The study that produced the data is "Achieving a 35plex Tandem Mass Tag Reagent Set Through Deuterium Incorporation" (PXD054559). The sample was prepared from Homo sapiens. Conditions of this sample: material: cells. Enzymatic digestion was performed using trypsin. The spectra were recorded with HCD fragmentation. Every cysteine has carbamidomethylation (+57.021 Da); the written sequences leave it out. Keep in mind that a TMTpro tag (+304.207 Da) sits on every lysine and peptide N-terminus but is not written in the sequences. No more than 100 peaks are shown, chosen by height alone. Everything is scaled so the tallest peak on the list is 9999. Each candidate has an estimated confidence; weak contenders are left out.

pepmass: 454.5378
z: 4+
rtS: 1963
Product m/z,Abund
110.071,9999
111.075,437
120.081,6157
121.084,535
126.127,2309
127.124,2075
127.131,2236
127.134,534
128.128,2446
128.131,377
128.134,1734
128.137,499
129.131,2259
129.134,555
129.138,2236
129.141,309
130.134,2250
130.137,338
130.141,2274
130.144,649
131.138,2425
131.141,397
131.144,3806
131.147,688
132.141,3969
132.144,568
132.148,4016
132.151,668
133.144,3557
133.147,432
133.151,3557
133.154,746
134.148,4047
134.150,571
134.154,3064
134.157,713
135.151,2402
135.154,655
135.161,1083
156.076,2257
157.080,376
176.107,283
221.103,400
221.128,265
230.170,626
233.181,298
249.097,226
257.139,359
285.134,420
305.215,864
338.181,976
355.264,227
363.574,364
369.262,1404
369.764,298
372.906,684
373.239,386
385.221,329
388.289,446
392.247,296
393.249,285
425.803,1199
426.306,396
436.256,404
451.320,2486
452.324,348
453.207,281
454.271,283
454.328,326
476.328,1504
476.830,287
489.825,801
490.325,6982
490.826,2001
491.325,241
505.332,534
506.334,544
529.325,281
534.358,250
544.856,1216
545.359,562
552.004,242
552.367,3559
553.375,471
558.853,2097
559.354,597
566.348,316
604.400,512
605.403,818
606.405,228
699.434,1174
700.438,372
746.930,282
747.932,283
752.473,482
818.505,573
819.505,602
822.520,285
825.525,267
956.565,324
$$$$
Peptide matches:
1. KLEHFTK, 99%
Modified residues: only the fixed ones; Chemical formula: C66[13C]21H142N14[15N]6O20; Calculated mass: 1814.1236 Da; Share of listed intensity explained: 84%; Backbone bonds with an ion: 6 of 6; Organism: Homo sapiens; Stretches of unproven order: none
Identified fragments:
110.07  immonium H
111.08  immonium H M+1
120.08  immonium F
121.08  immonium F M+1
126.13  reporter ion
127.12  reporter ion
127.13  reporter ion
127.13  reporter ion
128.13  reporter ion
128.13  reporter ion
128.13  reporter ion
128.14  reporter ion
129.13  reporter ion
129.13  reporter ion
129.14  reporter ion
129.14  reporter ion
130.13  reporter ion
130.14  reporter ion
130.14  reporter ion
130.14  reporter ion
131.14  reporter ion
131.14  reporter ion
131.14  reporter ion
131.15  reporter ion
132.14  reporter ion
132.14  reporter ion
132.15  reporter ion
132.15  reporter ion
133.14  reporter ion
133.15  reporter ion
133.15  reporter ion
133.15  reporter ion
134.15  reporter ion
134.15  reporter ion
134.15  reporter ion
134.16  reporter ion
135.15  reporter ion
135.15  reporter ion
135.16  reporter ion
257.14  internal HF-CO
285.13  internal HF
305.22  cleaved tag
369.26  b1++
369.76  b1++ M+1
372.91  b4+++
373.24  b4+++ M+1
425.80  b2++
426.31  b2++ M+1
451.32  y1+
452.32  y1+ M+1
490.33  b3++
490.83  b3++ M+1
491.33  b3++ M+2
534.36  y2-H2O+
552.37  y2+
553.38  y2+ M+1
558.85  b4++
559.35  b4++ M+1
699.43  y3+
700.44  y3+ M+1